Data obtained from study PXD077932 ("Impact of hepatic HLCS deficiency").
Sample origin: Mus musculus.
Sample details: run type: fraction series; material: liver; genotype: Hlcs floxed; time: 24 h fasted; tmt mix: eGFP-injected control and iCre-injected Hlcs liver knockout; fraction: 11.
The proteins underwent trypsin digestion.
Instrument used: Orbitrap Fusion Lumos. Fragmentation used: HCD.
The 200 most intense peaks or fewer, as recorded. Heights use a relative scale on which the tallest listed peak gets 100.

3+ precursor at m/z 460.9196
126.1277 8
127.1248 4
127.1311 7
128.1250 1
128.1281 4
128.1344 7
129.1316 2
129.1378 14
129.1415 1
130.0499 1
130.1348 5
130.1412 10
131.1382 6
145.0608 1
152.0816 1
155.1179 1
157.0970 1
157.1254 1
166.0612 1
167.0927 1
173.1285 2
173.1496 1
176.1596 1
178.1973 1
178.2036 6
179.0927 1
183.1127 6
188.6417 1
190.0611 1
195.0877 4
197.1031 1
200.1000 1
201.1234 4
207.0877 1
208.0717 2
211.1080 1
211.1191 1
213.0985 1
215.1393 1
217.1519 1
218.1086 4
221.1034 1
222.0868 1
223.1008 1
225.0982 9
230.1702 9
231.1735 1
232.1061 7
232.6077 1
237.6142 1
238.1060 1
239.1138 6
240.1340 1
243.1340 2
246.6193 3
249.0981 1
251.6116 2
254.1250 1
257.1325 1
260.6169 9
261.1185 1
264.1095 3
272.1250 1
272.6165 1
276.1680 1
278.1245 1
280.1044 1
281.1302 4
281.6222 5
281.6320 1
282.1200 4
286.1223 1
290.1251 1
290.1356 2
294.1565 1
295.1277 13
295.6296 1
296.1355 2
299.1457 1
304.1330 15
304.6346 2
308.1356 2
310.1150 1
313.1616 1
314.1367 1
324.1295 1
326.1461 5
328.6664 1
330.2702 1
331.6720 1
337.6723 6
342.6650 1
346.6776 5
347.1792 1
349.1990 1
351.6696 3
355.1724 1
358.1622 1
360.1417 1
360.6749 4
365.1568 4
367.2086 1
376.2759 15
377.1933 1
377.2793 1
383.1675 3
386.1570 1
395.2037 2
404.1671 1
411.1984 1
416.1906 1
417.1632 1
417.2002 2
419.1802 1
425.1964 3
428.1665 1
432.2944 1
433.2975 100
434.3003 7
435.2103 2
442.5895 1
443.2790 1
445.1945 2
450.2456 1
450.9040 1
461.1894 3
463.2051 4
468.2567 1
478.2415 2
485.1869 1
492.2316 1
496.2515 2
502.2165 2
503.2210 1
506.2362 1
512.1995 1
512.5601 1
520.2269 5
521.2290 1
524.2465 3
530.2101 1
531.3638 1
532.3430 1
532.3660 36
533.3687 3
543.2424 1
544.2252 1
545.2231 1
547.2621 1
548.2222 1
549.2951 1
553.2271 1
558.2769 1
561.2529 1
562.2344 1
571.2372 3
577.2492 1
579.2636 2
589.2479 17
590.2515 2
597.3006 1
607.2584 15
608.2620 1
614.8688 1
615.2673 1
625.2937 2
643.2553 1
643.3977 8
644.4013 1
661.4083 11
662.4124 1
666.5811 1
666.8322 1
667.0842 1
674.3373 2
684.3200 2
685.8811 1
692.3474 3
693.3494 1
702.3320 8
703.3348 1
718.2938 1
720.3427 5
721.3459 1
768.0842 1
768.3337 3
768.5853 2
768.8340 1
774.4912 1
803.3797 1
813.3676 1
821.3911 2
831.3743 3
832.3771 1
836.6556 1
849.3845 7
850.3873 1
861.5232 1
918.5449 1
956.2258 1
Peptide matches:
1. SHTHGSLEVGK(+229.16) | very high
Mods: a TMT 6/10/11-plex tag on K11 | Chemical formula: C56[13C]4H98N17[15N]O19 | Precursor mass error: +0.7 ppm | Intensity explained: 79% | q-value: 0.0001
Labelled peaks:
433.2975,y2
532.3660,y3
589.2479,b6-H2O
607.2584,b6
376.2759,y1
304.1330,b6++
129.1378,tag reporter
295.1277,b6-H2O++
661.4083,y4
130.1412,tag reporter
230.1702,cleaved tag
260.6169,b5++
225.0982,b2
126.1277,tag reporter
702.3320,b7-H2O
643.3977,y4-H2O
849.3845,b8
127.1311,tag reporter
434.3003,y2 isotope
128.1344,tag reporter
232.1061,b4++
131.1382,tag reporter
239.1138,int. HT
183.1127,int. SL-H2O
130.1348,tag reporter
720.3427,b7
326.1461,b3
520.2269,b5
195.0877,int. HG
128.1281,tag reporter
201.1234,int. SL
360.6749,b7++
127.1248,tag reporter
282.1200,int. HGS
463.2051,b4
692.3474,a7
264.1095,int. HGS-H2O
425.1964,b8++
831.3743,b8-H2O
533.3687,y3 isotope
383.1675,int. THGS
351.6696,b7-H2O++
308.1356,b3-H2O
502.2165,b5-H2O
445.1945,b4-H2O
579.2636,a6
435.2103,a4
243.1340,int. LE
821.3911,a8
590.2515,b6-H2O isotope
173.1285,int. SL-CO
251.6116,b5-H2O++
129.1316,tag reporter
296.1355,int. THG
395.2037,int. HGSL
304.6346,b6++ isotope
211.1191,int. HT-CO
608.2620,b6 isotope
774.4912,y5
644.4013,y4-H2O isotope
918.5449,y7
197.1031,a2
167.0927,int. HG-CO
221.1034,int. HT-H2O
703.3348,b7-H2O isotope
850.3873,b8 isotope
261.1185,b5++ isotope
215.1393,int. LE-CO
232.6077,b4++ isotope
662.4124,y4 isotope
377.2793,y1 isotope
295.6296,b6-H2O++ isotope
721.3459,b7 isotope
492.2316,a5
416.1906,b8-H2O++
278.1245,int. THG-H2O
693.3494,a7 isotope
521.2290,b5 isotope
145.0608,int. GS
207.0877,b2-H2O
129.1415,tag reporter
223.1008,b4-H2O++
231.1735,cleaved tag isotope
861.5232,y6
217.1519,y2++
188.6417,y1++
832.3771,b8-H2O isotope
128.1250,tag reporter
157.0970,int. VG
503.2210,b5-H2O isotope